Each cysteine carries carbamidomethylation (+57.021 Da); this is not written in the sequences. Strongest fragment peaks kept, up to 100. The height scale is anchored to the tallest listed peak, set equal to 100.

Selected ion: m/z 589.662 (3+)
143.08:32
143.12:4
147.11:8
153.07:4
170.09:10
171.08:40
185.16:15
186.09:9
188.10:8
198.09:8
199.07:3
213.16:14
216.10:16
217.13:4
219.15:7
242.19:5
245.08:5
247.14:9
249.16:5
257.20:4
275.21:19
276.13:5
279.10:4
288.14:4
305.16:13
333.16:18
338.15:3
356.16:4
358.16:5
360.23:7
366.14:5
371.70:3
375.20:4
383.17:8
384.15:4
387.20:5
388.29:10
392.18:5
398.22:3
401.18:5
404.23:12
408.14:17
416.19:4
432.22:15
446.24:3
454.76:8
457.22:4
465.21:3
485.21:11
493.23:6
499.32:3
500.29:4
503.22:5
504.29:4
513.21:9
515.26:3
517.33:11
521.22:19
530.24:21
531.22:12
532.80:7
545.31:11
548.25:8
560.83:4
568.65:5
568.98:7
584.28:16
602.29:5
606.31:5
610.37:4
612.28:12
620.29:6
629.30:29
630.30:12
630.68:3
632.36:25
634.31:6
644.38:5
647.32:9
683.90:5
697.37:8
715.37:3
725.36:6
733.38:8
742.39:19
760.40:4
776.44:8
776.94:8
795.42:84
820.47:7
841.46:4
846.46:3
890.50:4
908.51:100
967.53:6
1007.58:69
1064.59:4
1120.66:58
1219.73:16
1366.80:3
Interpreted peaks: no assignments
Proposed sequence: not identified
Precursor neutral mass: 1765.964 Da

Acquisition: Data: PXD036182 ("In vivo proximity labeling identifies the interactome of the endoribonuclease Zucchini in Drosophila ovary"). The origin of the sample is Drosophila melanogaster. The sample: material: ovary; genotype: transgenic Zucchini-TurboID; treatment: bait: Zucchini-TurboID; extract: streptavidin-enriched biotinylated peptides. Digestion of the proteins employed trypsin. Spectra from Orbitrap Eclipse, fragmentation method HCD.